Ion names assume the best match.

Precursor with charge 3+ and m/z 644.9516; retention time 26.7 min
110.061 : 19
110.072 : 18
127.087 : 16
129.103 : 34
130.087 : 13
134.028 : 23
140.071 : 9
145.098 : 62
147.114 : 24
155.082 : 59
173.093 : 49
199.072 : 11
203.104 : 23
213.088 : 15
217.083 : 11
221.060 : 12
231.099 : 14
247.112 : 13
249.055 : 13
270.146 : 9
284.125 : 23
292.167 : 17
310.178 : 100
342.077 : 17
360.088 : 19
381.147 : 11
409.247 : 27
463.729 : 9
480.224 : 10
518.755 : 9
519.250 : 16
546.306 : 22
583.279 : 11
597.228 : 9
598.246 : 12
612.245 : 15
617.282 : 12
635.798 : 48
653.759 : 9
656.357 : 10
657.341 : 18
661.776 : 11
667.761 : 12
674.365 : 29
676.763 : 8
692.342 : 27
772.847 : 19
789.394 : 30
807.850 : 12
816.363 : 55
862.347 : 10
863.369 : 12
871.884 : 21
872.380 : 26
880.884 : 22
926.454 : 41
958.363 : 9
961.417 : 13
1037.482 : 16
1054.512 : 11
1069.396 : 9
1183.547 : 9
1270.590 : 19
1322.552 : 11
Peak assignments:
imm. H	110.072
y1-H2O	129.103
y1-NH3	130.087
a2	145.098
y1	147.114
b2-H2O	155.082
b2	173.093
internal-ES-H2O	199.072
internal-TE-CO	203.104
internal-TE-H2O	213.088
internal-ES	217.083
internal-TE	231.099
b3-H2O	284.125
y2-H2O	292.167
y2	310.178
y3	409.247
y7^2+	463.729
internal-DQHV	480.224
y8-H2O^2+	518.755
y8-NH3^2+	519.250
y4	546.306
y9-H2O^2+	583.279
y10^2+	635.798
y5-NH3	657.341
y5	674.365
y11^2+	692.342
y6	789.394
y14-NH3^2+	871.884
y14-NH3^2+ iso1	872.380
y7	926.454
y8-NH3	1037.482
y8	1054.512
y9	1183.547
y10	1270.590
Assignment: ATESC[+57.0215]LSEQHDQHVYK as its M+1 isotope - 85%; alternatively ATESC[+57.0215]LSEQ[+0.9840]HDQHVYK - 5%
Modified residues: carbamidomethylation on C5
Matched intensity: 67%
Bonds covered: 12 of 15
Residues the ladder does not order: A1-T2, E3-C5

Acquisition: Taxonomy: Homo sapiens. Digestion protease: trypsin. Fragmentation by HCD.